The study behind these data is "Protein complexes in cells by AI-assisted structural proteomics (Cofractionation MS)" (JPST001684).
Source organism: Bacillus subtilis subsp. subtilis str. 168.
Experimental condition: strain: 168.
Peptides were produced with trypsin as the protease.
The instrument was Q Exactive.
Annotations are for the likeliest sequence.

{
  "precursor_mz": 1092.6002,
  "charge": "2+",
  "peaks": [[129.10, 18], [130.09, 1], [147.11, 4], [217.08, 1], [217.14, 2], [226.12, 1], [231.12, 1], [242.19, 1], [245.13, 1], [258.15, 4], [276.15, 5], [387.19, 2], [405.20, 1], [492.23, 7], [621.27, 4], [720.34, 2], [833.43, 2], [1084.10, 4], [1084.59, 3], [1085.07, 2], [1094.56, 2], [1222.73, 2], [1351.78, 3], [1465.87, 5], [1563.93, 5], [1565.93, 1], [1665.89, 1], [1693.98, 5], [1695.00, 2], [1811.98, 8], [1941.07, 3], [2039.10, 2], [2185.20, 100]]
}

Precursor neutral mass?
From (m/z − 1.00728) × 2 we get 2183.186 Da.

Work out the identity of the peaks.
- y1-H2O, 129.10
- y1-NH3, 130.09
- y1, 147.11
- a2, 217.14
- b2, 245.13
- y2-H2O, 258.15
- y2, 276.15
- y3-H2O, 387.19
- y3, 405.20
- y4, 492.23
- y5, 621.27
- y6, 720.34
- y7, 833.43
- precursor-NH3²⁺, 1084.10
- b11, 1222.73
- b12, 1351.78
- b14, 1563.93
- y16, 1811.98

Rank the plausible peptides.
- MLKPLGDRVVIELVESEEK - very high, 99%